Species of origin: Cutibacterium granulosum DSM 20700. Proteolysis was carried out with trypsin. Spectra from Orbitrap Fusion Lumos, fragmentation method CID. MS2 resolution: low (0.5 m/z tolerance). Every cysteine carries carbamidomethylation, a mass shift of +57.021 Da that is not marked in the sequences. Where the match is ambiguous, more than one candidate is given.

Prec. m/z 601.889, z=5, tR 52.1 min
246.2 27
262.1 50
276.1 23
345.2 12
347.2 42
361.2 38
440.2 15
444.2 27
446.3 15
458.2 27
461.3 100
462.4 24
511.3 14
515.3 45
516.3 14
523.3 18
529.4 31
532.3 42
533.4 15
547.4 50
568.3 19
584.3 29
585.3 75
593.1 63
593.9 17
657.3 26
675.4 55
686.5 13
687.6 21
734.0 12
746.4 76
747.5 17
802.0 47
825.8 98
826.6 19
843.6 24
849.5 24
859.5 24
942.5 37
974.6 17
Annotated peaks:
m/z 276.1: y2
m/z 347.2: y3
m/z 461.3: y4
m/z 532.3: y5
m/z 942.5: b8
m/z 802.0: b20+++
m/z 444.2: y4-NH3
m/z 515.3: y5-NH3
m/z 462.4: y4 isotope
m/z 533.4: y5 isotope
Putative peptide: FLTTAHDRYPNAMIHWEDFGAANATR
Confidence in the match: high, 90%
Modifications: none; Theoretical neutral mass: 3004.4039 Da; Intensity explained: 30%; Backbone bonds with an ion: 6 of 25; Order not shown by the fragments: F1-R8, Y9-G20, T25-R26